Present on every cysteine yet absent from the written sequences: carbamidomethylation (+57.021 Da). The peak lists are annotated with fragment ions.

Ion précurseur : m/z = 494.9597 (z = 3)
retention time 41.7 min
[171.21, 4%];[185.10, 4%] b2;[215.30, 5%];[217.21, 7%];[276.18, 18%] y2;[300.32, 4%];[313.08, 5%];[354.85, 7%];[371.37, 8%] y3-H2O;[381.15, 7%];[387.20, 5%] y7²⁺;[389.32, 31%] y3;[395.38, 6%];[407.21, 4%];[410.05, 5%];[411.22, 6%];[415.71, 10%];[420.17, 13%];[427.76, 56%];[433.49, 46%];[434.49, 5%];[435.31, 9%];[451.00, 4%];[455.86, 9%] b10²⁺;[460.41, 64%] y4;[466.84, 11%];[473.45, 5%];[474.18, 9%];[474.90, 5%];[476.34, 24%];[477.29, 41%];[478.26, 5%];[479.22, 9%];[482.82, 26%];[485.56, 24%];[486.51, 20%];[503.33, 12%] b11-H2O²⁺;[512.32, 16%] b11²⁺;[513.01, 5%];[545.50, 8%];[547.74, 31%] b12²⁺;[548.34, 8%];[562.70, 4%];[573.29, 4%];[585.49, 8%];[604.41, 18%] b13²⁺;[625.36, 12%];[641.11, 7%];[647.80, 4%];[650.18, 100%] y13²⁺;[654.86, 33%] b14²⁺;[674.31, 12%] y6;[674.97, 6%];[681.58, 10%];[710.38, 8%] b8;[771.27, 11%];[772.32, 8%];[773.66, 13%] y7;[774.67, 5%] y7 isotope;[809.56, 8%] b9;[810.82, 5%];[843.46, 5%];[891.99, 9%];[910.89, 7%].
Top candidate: LAPGGSQVVTLALTR
Estimated confidence: 99%
Mods: none | Elemental formula: C65H115N19O20 | Calculated mass: 1481.8566 Da | Precursor error: +0.5 ppm | Backbone bonds with an ion: 8 of 14 | Order not shown by the fragments: L1-A2, P3-V8

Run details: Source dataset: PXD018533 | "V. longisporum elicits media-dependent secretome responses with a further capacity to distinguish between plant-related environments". The sample derives from Verticillium longisporum. Supernatant proteins precipitated with TCA/acetone, separated by 12% SDS-PAGE, lanes cut into ten slices, in-gel trypsin digestion; C18 PepMap nano-LC with LTQ Velos Pro MS/MS; Proteome Discoverer Sequest/Mascot search, spectral counting. Recorded for this sample: strain: Vl43; material: culture supernatant (exoproteome); medium: simulated xylem medium; time: 4 days in test medium after 4 days pre-culture. The proteins underwent trypsin digestion. MS2 spectra: CID, acquired on LTQ Orbitrap Velos. Fragment m/z values are accurate only to about 0.5.